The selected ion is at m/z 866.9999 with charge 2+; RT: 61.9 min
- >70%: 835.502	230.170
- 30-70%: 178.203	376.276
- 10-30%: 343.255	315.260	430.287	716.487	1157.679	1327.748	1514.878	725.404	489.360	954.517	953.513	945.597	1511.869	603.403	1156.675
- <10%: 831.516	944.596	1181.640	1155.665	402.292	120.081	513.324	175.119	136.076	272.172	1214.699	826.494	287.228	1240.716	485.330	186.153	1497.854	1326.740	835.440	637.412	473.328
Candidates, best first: unassigned
Measured neutral mass: 1731.985 Da

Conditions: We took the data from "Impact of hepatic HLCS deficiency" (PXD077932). The sample derives from Mus musculus. Digest: trypsin. Data were collected with HCD fragmentation on Orbitrap Fusion Lumos.